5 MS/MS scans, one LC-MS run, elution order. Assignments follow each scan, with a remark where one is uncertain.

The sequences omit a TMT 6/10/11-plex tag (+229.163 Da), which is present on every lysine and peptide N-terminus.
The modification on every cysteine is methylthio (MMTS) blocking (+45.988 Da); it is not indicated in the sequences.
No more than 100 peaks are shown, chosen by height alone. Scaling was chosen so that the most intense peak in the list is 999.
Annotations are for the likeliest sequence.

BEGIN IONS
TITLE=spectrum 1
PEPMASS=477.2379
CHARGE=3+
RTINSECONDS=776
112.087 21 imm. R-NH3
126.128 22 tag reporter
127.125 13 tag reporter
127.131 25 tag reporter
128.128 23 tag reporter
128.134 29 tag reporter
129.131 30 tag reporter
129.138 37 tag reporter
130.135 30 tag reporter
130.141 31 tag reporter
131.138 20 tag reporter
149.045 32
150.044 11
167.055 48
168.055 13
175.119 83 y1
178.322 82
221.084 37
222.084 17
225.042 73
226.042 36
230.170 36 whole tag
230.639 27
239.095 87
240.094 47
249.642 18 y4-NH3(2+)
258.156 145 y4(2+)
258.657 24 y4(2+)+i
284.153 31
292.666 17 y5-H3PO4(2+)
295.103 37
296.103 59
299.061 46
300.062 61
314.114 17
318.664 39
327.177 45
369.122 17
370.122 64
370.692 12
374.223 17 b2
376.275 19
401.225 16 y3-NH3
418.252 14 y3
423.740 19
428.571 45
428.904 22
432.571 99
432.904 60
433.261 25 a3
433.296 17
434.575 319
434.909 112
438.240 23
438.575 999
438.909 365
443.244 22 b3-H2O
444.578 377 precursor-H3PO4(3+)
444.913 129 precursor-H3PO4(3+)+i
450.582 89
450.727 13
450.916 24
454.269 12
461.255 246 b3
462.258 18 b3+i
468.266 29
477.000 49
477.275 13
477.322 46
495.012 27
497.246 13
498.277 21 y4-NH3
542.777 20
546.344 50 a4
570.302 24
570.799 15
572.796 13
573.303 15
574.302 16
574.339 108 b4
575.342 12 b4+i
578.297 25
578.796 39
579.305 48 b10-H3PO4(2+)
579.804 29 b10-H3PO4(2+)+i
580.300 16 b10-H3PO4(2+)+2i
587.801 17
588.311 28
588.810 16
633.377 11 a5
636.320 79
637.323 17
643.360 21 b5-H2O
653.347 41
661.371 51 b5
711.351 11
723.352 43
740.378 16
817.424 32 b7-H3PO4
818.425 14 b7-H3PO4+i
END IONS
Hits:
1. SGSISSS[Phospho]PSRR: probable, 95%
PTMs: phosphorylation on S7
Taxon: Mus musculus

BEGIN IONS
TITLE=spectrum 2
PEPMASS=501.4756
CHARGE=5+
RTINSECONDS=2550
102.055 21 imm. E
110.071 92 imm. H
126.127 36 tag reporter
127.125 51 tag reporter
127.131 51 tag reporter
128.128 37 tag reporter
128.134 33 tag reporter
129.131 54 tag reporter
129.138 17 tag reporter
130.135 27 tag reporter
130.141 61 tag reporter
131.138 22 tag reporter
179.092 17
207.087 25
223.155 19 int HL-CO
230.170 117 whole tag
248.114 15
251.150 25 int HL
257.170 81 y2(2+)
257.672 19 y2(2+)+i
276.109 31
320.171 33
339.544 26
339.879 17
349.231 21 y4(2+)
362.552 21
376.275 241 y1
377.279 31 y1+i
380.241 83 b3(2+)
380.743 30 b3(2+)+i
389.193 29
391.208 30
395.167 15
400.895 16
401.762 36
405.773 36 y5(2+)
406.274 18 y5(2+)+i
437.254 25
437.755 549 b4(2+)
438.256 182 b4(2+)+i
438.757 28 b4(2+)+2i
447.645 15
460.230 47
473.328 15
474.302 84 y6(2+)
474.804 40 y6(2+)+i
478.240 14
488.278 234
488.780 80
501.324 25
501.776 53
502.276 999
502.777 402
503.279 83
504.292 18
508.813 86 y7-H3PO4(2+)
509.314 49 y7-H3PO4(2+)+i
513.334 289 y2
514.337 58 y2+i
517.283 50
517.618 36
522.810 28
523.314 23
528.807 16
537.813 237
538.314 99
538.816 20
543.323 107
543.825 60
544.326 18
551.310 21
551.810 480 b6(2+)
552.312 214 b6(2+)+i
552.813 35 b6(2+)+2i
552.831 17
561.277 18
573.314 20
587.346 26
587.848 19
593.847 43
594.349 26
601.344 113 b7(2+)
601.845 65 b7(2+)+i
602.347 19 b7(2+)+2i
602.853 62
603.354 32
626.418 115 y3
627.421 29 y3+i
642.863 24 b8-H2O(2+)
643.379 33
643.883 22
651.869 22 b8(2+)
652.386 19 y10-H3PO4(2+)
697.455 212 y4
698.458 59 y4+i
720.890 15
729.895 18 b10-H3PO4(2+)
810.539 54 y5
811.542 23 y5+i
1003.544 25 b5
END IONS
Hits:
1. KGDDEVVTSS[Phospho]HLAIHK: possible, 55%
2. KGDDEVVT[Phospho]SSHLAIHK: unlikely, 30%
3. KGDDEVVTS[Phospho]SHLAIHK: unlikely, 15%
Taxon: Mus musculus

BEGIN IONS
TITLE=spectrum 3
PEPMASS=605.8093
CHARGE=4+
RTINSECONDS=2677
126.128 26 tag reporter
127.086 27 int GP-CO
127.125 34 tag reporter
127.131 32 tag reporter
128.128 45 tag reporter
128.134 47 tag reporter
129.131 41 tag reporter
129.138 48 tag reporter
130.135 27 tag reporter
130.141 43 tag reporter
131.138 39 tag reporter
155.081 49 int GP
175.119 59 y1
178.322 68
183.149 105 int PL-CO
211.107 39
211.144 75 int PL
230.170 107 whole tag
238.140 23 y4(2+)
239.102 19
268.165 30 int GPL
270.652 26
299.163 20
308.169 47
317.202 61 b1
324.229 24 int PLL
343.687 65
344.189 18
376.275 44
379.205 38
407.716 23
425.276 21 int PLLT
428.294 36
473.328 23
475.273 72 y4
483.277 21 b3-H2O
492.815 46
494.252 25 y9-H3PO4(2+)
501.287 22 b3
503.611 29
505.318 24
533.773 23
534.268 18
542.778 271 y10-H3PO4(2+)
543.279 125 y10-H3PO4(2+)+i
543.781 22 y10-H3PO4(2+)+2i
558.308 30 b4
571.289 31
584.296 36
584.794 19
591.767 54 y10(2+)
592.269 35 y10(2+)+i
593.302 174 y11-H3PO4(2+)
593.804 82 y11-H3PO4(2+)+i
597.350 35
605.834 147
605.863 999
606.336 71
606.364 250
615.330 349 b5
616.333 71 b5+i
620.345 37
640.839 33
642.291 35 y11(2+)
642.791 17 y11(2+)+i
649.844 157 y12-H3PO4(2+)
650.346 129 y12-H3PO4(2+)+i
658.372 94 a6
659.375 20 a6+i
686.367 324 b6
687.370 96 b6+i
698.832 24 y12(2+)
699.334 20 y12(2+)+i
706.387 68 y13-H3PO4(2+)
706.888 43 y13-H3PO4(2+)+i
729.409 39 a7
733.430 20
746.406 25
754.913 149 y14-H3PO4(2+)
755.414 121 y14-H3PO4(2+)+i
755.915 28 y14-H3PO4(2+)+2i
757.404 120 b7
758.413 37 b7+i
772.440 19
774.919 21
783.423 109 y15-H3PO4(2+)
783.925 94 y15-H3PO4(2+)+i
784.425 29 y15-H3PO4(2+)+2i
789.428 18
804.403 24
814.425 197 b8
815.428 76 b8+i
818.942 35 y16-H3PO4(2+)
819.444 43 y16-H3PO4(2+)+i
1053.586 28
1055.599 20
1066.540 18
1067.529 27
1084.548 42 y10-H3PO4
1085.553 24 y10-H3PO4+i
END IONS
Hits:
1. SPSGGAAGPLLTPSQS[Phospho]LDGSRR: possible, 55%
2. SPSGGAAGPLLTPS[Phospho]QSLDGSRR: possible, 45%
Taxon: Mus musculus

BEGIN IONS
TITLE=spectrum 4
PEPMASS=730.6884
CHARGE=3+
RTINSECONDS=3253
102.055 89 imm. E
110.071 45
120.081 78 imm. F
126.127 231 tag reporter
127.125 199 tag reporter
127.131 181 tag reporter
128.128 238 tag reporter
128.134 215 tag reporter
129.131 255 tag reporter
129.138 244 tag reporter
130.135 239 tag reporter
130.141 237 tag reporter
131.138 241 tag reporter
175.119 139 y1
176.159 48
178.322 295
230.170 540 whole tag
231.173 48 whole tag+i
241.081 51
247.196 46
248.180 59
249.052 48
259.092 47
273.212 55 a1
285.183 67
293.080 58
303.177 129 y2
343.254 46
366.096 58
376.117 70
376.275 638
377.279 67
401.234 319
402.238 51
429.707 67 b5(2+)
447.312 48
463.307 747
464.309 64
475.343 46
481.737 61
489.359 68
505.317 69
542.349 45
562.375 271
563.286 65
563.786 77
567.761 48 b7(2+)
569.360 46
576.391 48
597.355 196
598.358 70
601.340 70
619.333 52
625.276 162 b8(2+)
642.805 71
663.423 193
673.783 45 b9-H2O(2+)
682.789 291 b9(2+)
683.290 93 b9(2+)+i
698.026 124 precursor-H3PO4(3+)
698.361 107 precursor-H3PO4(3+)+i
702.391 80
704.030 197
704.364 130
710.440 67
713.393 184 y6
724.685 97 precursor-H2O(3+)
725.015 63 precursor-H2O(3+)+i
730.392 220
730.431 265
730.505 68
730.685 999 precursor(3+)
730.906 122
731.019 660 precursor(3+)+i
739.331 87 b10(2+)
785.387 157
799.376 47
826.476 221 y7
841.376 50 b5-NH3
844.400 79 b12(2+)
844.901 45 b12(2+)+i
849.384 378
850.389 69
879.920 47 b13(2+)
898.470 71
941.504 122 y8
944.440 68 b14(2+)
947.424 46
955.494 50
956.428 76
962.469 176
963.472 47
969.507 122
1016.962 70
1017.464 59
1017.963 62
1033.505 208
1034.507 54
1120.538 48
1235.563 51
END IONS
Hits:
1. AY[Phospho]TGREFDDLPLAEQR: confident, 98%
PTMs: phosphorylation on Y2
Taxon: Mus musculus

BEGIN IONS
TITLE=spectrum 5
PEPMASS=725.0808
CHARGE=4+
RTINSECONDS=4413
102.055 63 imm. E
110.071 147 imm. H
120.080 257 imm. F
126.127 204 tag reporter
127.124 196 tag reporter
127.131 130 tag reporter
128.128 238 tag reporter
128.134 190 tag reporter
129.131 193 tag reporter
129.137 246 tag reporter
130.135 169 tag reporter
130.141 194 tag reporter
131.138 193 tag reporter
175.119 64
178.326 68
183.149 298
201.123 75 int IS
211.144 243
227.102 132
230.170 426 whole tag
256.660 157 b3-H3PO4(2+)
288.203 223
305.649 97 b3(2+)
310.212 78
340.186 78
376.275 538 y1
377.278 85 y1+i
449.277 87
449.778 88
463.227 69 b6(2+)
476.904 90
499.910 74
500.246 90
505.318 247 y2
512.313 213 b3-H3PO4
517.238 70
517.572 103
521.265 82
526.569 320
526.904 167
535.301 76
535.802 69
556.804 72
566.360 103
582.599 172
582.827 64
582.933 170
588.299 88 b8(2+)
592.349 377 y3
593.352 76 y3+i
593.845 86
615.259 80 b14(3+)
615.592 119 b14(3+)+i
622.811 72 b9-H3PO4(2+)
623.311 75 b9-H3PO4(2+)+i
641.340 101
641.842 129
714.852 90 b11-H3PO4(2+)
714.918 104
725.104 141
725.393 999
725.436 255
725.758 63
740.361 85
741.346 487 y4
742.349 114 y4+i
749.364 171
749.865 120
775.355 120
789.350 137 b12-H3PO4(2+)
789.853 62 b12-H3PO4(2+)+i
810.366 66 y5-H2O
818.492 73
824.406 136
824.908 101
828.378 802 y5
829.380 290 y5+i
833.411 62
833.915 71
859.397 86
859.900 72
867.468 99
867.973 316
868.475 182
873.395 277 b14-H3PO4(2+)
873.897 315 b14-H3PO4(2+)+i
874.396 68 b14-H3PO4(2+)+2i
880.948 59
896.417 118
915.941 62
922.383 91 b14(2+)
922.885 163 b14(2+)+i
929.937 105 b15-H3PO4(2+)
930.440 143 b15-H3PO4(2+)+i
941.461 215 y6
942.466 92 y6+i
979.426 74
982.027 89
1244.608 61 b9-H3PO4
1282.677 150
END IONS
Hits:
1. RGS[Phospho]PAFLHS[Phospho]PSCPAIISCSEK: probable, 90%
2. RGS[Phospho]PAFLHSPS[Phospho]CPAIISCSEK: unlikely, 5%
PTMs: phosphorylation on S3 and phosphorylation on S9
Taxon: Mus musculus

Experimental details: Biological source: Mus musculus. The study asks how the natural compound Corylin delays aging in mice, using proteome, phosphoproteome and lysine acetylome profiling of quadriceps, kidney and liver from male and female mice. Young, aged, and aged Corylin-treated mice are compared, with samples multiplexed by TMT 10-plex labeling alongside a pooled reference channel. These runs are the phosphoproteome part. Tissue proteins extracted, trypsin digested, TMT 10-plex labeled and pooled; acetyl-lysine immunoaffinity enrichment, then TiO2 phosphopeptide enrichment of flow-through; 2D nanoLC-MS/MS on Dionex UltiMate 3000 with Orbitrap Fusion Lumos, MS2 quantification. The digestion used trypsin. Analysis was carried out on Orbitrap Fusion Lumos.